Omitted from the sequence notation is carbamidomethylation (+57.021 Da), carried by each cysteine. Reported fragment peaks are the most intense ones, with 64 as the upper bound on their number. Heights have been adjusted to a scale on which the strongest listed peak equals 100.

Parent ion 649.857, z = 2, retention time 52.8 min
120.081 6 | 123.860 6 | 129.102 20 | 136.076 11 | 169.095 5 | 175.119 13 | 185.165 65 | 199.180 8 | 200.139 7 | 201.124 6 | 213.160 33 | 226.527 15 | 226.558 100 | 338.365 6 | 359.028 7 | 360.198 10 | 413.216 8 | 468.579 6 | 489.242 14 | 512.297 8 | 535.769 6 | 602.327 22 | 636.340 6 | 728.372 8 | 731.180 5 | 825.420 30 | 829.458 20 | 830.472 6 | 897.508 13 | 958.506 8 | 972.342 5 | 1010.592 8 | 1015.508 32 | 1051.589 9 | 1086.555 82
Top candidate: VIAGENLLENAR [very strong, 99%]
Molecular formula: C55H95N17O19 | Matched intensity: 42% | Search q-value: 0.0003 | Precursor neutral mass: 1297.699 Da
Annotated peaks:
175.119	y1
360.198	y3
489.242	y4
602.327	y5
829.458	y7
1086.555	y10
213.160	b2
185.165	a2

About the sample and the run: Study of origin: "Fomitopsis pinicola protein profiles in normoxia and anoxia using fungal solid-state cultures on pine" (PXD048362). The sample was obtained from Fomitopsis pinicola. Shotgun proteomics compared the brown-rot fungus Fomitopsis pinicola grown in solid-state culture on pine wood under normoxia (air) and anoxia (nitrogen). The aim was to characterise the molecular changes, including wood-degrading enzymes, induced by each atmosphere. Proteins run briefly into SDS-PAGE, excised as a single band, trypsin digested; peptides analysed by LC-MS/MS on an Orbitrap (Q-Exactive HF / Exploris 480). Protease: trypsin. The data come from Orbitrap Exploris 480.